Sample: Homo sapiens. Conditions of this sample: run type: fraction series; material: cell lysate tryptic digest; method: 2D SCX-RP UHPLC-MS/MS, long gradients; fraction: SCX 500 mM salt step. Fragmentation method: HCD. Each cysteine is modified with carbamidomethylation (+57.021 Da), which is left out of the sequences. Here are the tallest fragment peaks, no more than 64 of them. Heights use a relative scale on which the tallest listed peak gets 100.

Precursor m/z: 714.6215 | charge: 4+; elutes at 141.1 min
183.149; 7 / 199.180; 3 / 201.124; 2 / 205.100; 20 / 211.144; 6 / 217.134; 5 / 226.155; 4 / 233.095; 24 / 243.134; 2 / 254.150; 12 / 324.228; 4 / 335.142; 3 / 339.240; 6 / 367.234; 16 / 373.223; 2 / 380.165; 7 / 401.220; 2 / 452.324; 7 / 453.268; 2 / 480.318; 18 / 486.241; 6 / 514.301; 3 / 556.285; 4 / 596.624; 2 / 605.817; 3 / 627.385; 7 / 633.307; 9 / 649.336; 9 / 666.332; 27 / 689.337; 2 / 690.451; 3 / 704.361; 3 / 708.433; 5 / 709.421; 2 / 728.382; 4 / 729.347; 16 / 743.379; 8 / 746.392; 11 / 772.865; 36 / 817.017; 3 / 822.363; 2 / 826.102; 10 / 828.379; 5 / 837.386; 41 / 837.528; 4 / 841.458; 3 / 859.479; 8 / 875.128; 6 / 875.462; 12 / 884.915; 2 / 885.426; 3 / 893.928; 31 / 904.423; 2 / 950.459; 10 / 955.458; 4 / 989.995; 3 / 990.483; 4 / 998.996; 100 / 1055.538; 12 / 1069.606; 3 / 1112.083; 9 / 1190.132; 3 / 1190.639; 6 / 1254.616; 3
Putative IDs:
* TMFPGVLLPLLESCSVRPDASVSSHR (high, 99%)
Modified residues: only the fixed ones
Elemental formula: C124H203N35O38S2
Calculated monoisotopic mass: 2854.4470 Da
Mass error: +3.5 ppm
Bond coverage: 17 of 25
Measured neutral mass: 2854.457 Da
Peaks accounted for:
- 183.149: internal LP-CO
- 205.100: a(2)
- 211.144: internal LP
- 233.095: b(2)
- 243.134: internal LE
- 254.150: internal PGV
- 324.228: internal LLP
- 367.234: internal PGVL
- 380.165: b(3)
- 401.220: internal FPGV
- 453.268: internal PLLE
- 480.318: internal PGVLL
- 486.241: y(4)
- 556.285: y(10)++
- 605.817: y(11)++
- 633.307: b(6)
- 649.336: y(12)++
- 666.332: y(18)+++
- 728.382: b(7)-H2O
- 729.347: y(13)++
- 743.379: y(7)
- 746.392: b(7)
- 772.865: y(14)++
- 826.102: y(23)+++
- 828.379: y(15)-H2O++
- 837.386: y(15)++
- 841.458: b(8)-H2O
- 859.479: b(8)
- 875.128: y(24)+++
- 875.462: y(24)+++ isotope
- 884.915: y(16)-H2O++
- 885.426: y(16)-NH3++
- 893.928: y(16)++
- 950.459: y(17)++
- 955.458: y(9)
- 989.995: y(18)-H2O++
- 990.483: y(18)-NH3++
- 998.996: y(18)++
- 1055.538: y(19)++
- 1069.606: b(10)
- 1112.083: y(20)++
- 1190.132: y(22)++
- 1190.639: y(22)++ isotope